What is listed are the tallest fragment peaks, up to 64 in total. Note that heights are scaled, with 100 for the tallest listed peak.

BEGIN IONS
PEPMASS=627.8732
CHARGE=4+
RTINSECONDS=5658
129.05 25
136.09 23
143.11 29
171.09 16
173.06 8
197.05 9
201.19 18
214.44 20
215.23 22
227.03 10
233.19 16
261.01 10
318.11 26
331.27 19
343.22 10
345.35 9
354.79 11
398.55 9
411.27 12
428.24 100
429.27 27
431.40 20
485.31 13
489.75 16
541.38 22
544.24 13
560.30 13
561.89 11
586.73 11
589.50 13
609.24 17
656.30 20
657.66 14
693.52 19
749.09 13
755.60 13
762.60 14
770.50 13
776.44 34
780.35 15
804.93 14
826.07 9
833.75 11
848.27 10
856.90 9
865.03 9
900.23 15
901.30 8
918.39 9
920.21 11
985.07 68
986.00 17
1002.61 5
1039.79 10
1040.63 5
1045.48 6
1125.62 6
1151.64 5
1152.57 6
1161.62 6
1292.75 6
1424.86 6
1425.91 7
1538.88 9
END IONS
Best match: GLFIIDGKGILRQITINDLPVGR (0.99)
Mods: none
Elemental formula: C114H194N32O31
Error: +2.0 ppm
Matched intensity: 36%
Bonds covered: 9 of 22
Observed mass: 2507.464 Da
Residues the ladder does not order: G1-L2, D6-I16, V21-R23
What each peak is: a2 = 143.11; b2 = 171.09; b3 = 318.11; y3 = 331.27; y4-NH3 = 411.27; y4 = 428.24; y4 13C = 429.27; b4 = 431.40; y5 = 541.38; b5 = 544.24; y6 = 656.30; y19^3 = 693.52; y7 = 770.50; y21^3 = 780.35; y19^2 = 1039.79

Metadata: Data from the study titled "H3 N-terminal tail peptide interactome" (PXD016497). Organism of origin: Xenopus laevis. Protein digestion was performed with trypsin. Which instrument and fragmentation? Orbitrap Fusion and HCD. Fragment tolerance: 0.5 m/z.